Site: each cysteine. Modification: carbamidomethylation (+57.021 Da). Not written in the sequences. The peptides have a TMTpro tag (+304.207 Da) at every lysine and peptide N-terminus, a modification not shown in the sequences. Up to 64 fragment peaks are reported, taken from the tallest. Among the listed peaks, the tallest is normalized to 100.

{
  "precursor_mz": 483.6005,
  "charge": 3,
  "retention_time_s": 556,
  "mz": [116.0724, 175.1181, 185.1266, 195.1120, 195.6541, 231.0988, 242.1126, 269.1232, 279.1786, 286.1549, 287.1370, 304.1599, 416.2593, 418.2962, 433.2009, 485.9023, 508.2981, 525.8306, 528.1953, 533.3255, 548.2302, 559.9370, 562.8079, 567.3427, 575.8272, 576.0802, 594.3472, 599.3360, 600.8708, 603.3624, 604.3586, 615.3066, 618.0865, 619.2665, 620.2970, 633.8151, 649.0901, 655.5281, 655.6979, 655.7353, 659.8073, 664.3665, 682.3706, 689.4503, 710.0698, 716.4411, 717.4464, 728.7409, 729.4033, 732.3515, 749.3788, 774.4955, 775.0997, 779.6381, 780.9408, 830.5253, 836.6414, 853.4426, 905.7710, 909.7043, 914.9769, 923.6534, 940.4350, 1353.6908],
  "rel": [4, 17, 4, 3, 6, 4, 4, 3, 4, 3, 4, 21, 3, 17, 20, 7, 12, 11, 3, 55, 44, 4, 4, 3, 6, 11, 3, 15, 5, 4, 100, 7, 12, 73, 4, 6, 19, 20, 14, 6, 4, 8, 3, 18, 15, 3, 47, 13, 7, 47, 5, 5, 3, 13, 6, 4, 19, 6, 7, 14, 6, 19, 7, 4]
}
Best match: LDALLADEER
Conf.: high, 99%
Mods: only the fixed ones | Calculated monoisotopic mass: 1447.7843 Da | Share of listed intensity explained: 56% | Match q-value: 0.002 | From protein: Tumor necrosis factor receptor type 1-associated DEATH domain protein (TRADD, Q15628) | Location: 125-134 | Order not shown by the fragments: none
Explained peaks: 175.1181 y1, 185.1266 int(AL), 287.1370 y2-NH3, 304.1599 y2, 418.2962 b1, 433.2009 y3, 533.3255 b2, 548.2302 y4, 604.3586 b3, 619.2665 y5, 689.4503 a4, 717.4464 b4, 732.3515 y6, 830.5253 b5

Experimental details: The origin of the sample is Homo sapiens. Sample conditions: run type: fraction series; material: spinal cord tissue; extract: high-pH reversed-phase peptide fraction; fraction: 62. Enzyme used for proteolysis: trypsin. Spectra from Orbitrap Astral, fragmentation method HCD.